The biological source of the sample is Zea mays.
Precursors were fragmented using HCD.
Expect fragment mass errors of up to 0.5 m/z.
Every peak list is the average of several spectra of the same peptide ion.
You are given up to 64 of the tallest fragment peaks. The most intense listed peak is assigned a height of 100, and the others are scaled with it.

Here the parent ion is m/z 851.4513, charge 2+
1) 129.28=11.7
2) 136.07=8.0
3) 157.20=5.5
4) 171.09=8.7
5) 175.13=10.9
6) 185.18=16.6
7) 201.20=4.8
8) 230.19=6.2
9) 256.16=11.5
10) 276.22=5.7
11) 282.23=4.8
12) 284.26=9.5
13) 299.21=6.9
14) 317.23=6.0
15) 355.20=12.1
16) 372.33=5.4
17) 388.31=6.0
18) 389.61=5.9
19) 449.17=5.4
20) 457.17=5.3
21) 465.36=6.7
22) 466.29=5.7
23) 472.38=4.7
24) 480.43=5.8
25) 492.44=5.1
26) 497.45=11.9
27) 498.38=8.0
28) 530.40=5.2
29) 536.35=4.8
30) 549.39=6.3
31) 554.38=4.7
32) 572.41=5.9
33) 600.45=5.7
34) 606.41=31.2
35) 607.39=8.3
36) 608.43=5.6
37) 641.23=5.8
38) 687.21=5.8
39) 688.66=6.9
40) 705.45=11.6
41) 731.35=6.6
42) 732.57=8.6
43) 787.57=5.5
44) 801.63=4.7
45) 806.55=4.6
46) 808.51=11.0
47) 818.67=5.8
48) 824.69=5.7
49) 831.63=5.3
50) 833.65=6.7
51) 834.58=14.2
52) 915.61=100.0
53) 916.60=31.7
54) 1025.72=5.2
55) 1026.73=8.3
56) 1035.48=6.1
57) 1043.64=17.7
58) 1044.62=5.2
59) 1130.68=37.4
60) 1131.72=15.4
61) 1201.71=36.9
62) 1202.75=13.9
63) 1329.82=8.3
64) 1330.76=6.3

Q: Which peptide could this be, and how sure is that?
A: LASTQASQPLVGC[Carbamidomethyl]ITR
Est. probability: 99%

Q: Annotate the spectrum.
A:
  175.13 y1
  276.22 y2
  549.39 y4
  606.41 y5
  705.45 y6
  818.67 y7
  915.61 y8
  1043.64 y9
  1130.68 y10
  1201.71 y11
  1329.82 y12
  185.18 b2
  572.41 b6
  787.57 b8
  372.33 y3-NH3
  1025.72 y9-H2O
  355.20 b4-H2O
  554.38 b6-H2O
  607.39 y5 isotope
  916.60 y8 isotope
  1044.62 y9 isotope
  1131.72 y10 isotope
  1202.75 y11 isotope
  1330.76 y12 isotope

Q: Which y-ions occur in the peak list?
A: y1, y2, y4, y5, y6, y7, y8, y9, y10, y11 and y12.

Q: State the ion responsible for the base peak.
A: mz=915.61; ion=y8; description=the last 8 residues (PLVGCITR), charge 1+

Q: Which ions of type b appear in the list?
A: b2, b6 and b8.

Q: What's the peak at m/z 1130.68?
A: mz=1130.68; ion=y10; description=the last 10 residues (SQPLVGCITR), charge 1+